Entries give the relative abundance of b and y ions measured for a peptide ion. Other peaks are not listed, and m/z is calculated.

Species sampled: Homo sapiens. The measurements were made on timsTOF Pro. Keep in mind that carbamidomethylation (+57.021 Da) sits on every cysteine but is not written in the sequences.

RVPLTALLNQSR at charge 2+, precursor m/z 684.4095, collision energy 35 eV
(256.177 759) <b2>;
(390.210 698) <y3>;
(466.314 578) <b4>;
(504.252 734) <y4>;
(567.361 277) <b5>;
(617.337 710) <y5>;
(638.398 156) <b6>;
(730.421 554) <y6>;
(751.482 566) <b7>;
(801.458 770) <y7>;
(864.567 759) <b8>;
(902.505 927) <y8>;
(978.609 566) <b9>;
(1015.589 999) <y9>;
(1106.668 277) <b10>;
(1112.642 554) <y10>;
(1193.700 241) <b11>;
(1211.711 301) <y11>

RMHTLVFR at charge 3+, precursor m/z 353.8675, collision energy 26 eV
(288.149 999) <b2>;
(322.187 470) <y2>;
(421.256 735) <y3>;
(425.208 793) <b3>;
(534.340 480) <y4>;
(639.340 568) <b5>;
(738.408 676) <b6>

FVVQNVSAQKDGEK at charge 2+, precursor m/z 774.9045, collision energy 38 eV
(247.144 999) <b2>;
(333.177 426) <y3>;
(346.213 367) <b3>;
(448.204 925) <y4>;
(474.271 632) <b4>;
(576.299 543) <y5>;
(588.314 970) <b5>;
(687.382 323) <b6>;
(704.357 338) <y6>;
(775.394 984) <y7>;
(862.427 896) <y8>;
(961.495 646) <y9>;
(1075.538 617) <y10>;
(1216.632 294) <b11>;
(1302.665 720) <y12>

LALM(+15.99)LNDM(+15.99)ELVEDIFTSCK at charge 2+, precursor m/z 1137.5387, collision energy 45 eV
(307.143 423) <y2>;
(394.175 880) <y3>;
(445.248 719) <b4>;
(495.223 423) <y4>;
(558.332 567) <b5>;
(642.292 999) <y5>;
(672.375 449) <b6>;
(755.376 322) <y6>;
(787.402 237) <b7>;
(870.403 542) <y7>;
(999.445 364) <y8>;
(1063.480 474) <b9>;
(1098.514 787) <y9>;
(1176.564 626) <b10>;
(1211.598 423) <y10>;
(1275.632 491) <b11>;
(1340.640 212) <y11>;
(1404.675 93) <b12>;
(1602.703 102) <y13>;
(1632.786 322) <b14>

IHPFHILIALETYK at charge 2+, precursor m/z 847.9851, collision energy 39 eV
(251.150 752) <b2>;
(310.176 458) <y2>;
(348.203 764) <b3>;
(411.224 576) <y3>;
(495.271 752) <b4>;
(540.266 153) <y4>;
(632.330 694) <b5>;
(653.350 787) <y5>;
(724.388 870) <y6>;
(745.414 928) <b6>;
(837.472 141) <y7>;
(858.498 540) <b7>;
(950.556 999) <y8>;
(971.583 729) <b8>;
(1063.640 928) <y9>;
(1155.704 282) <b10>;
(1200.699 259) <y10>;
(1444.820 694) <y12>;
(1548.857 118) <b13>

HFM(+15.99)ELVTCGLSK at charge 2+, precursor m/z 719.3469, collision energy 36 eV
(234.145 609) <y2>;
(285.135 980) <b2>;
(347.229 571) <y3>;
(404.250 723) <y4>;
(432.170 419) <b3>;
(561.213 476) <b4>;
(564.281 257) <y5>;
(665.329 695) <y6>;
(674.297 999) <b5>;
(764.397 352) <y7>;
(773.365 504) <b6>;
(874.413 790) <b7>;
(877.481 200) <y8>;
(1006.524 438) <y9>;
(1091.465 105) <b9>;
(1153.559 495) <y10>;
(1204.549 409) <b10>

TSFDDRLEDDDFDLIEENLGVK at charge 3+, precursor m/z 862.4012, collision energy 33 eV
(246.181 218) <y2>;
(303.203 380) <y3>;
(416.287 305) <y4>;
(451.182 218) <b4>;
(451.253 349) <y8^2>;
(507.795 253) <y9^2>;
(530.330 266) <y5>;
(540.236 270) <b9^2>;
(566.209 227) <b5>;
(597.749 366) <b10^2>;
(638.843 266) <y11^2>;
(655.263 288) <b11^2>;
(659.372 528) <y6>;
(722.310 118) <b6>;
(728.797 476) <b12^2>;
(786.310 920) <b13^2>;
(788.415 999) <y7>;
(835.394 166) <b7>;
(842.852 454) <b14^2>;
(899.394 323) <b15^2>;
(901.499 510) <y8>;
(963.916 44) <b16^2>;
(964.437 153) <b8>;
(1014.583 428) <y9>;
(1068.011 113) <y18^2>;
(1079.464 297) <b9>;
(1085.458 301) <b18^2>;
(1125.524 140) <y19^2>;
(1129.610 92) <y10>;
(1142.000 284) <b19^2>;
(1170.511 227) <b20^2>;
(1194.491 126) <b10>;
(1199.058 96) <y20^2>;
(1220.045 240) <b21^2>;
(1276.678 118) <y11>;
(1309.518 319) <b11>;
(1571.613 113) <b13>

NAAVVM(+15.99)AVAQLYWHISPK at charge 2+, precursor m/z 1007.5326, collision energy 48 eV
(244.166 784) <y2>;
(257.124 290) <b3>;
(331.198 999) <y3>;
(356.193 985) <b4>;
(444.282 145) <y4>;
(455.261 196) <b5>;
(581.341 271) <y5>;
(602.297 229) <b6>;
(673.334 373) <b7>;
(767.420 196) <y6>;
(772.402 159) <b8>;
(843.439 98) <b9>;
(930.483 117) <y7>;
(971.498 98) <b10>;
(1043.567 355) <y8>;
(1084.582 243) <b11>;
(1171.626 51) <y9>;
(1242.663 103) <y10>;
(1341.731 294) <y11>;
(1412.769 103) <y12>;
(1559.804 47) <y13>;
(1570.783 187) <b14>;
(1658.872 224) <y14>

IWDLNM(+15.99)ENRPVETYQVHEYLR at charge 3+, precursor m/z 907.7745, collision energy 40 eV
(300.171 757) <b2>;
(415.198 553) <b3>;
(451.266 386) <y3>;
(528.282 356) <b4>;
(554.283 530) <y8^2>;
(580.309 492) <y4>;
(594.777 598) <b9^2>;
(604.807 250) <y9^2>;
(642.325 288) <b5>;
(692.838 348) <b11^2>;
(717.368 999) <y5>;
(767.388 454) <y12^2>;
(789.360 166) <b6>;
(807.883 98) <b13^2>;
(816.436 325) <y6>;
(845.439 500) <y13^2>;
(902.460 265) <y14^2>;
(918.403 220) <b7>;
(953.444 726) <b15^2>;
(966.982 272) <y15^2>;
(1002.978 394) <b16^2>;
(1040.500 114) <y16^2>;
(1097.521 681) <y17^2>;
(1107.558 318) <y8>;
(1154.063 560) <y18^2>;
(1211.576 863) <y19^2>;
(1274.102 613) <b20^2>;
(1304.616 431) <y20^2>;
(1337.648 325) <y10>

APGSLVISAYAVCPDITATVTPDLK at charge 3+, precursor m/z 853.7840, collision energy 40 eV
(260.197 418) <y2>;
(426.235 632) <b5>;
(472.277 615) <y4>;
(473.266 341) <y9^2>;
(525.303 529) <b6>;
(529.808 871) <y10^2>;
(573.324 589) <y5>;
(587.322 435) <y11^2>;
(635.848 470) <y12^2>;
(638.387 879) <b7>;
(672.393 427) <y6>;
(715.863 290) <y13^2>;
(725.419 359) <b8>;
(765.398 256) <y14^2>;
(773.440 538) <y7>;
(796.456 273) <b9>;
(844.477 675) <y8>;
(945.525 999) <y9>;
(959.520 854) <b10>;
(1030.557 290) <b11>;
(1058.609 230) <y10>;
(1129.625 222) <b12>;
(1173.636 85) <y11>;
(1270.689 495) <y12>;
(1289.656 350) <b13>

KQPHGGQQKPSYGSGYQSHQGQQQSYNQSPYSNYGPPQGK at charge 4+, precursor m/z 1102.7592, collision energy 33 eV
(495.267 356) <b9^2>;
(526.298 525) <y5>;
(583.320 127) <y6>;
(860.426 457) <y8>;
(1021.964 999) <y18^2>;
(1294.606 491) <y12>